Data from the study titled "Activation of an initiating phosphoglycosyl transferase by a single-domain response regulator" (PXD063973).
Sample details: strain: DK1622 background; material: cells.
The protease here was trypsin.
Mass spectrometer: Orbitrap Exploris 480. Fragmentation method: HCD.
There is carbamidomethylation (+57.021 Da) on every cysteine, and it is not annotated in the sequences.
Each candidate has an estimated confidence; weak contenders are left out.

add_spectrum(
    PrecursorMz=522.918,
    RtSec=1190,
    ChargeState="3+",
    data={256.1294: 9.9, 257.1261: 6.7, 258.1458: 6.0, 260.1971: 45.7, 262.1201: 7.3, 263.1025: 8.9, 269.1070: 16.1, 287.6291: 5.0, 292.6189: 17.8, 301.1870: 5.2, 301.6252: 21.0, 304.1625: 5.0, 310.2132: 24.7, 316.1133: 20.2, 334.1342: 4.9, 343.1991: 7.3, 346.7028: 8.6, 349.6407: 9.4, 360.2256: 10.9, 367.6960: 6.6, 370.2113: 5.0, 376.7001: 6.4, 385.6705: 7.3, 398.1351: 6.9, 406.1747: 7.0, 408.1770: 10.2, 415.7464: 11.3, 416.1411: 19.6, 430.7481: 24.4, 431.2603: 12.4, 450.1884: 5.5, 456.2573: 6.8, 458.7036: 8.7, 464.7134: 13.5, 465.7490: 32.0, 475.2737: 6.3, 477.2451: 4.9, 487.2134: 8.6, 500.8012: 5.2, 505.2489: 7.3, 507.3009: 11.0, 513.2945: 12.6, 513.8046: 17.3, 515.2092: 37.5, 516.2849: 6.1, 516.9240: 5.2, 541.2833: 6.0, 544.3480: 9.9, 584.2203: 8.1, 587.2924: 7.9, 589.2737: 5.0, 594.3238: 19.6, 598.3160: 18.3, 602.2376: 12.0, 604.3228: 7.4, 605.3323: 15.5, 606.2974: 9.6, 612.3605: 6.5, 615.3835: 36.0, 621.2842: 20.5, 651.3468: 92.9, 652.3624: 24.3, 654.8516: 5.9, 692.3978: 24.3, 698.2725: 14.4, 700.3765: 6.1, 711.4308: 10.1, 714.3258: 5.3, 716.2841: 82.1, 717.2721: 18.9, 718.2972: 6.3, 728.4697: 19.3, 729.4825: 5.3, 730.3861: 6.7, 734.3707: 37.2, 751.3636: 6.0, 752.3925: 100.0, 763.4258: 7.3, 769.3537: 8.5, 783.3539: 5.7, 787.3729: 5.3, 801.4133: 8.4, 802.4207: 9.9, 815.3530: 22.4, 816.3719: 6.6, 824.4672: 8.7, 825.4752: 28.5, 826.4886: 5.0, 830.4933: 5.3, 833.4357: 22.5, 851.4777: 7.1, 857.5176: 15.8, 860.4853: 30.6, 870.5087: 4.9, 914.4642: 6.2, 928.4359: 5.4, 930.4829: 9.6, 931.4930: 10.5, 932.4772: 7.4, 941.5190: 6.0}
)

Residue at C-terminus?
K (lysine).

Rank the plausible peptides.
{"HMM[+15.9949]VSNVTGSFNVK": "90%", "HM[+15.9949]MVSNVTGSFNVK": "5%"}
Too few site-determining ions to place the modification firmly.

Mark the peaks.
258.1458 → internal VTG
262.1201 → internal FN
269.1070 → b_2
292.6189 → b_5-H2O^2
301.6252 → b_5^2
343.1991 → y_3-NH3
349.6407 → b_6-H2O^2
360.2256 → y_3
367.6960 → y_7-H2O^2
376.7001 → y_7^2
398.1351 → b_3-H2O
406.1747 → internal GSFN
408.1770 → b_7^2
416.1411 → b_3
450.1884 → b_8-NH3^2
458.7036 → b_8^2
487.2134 → b_9^2
515.2092 → b_4
594.3238 → y_5
602.2376 → b_5
651.3468 → y_6
698.2725 → b_6-H2O
716.2841 → b_6
752.3925 → y_7
815.3530 → b_7
Apparently also in the isolation window: LPVLSTEER [z=2] - y_2 304.1625, b_3 310.2132, y_5 621.2842, y_6 734.3707, y_7 833.4357, y_8 930.4829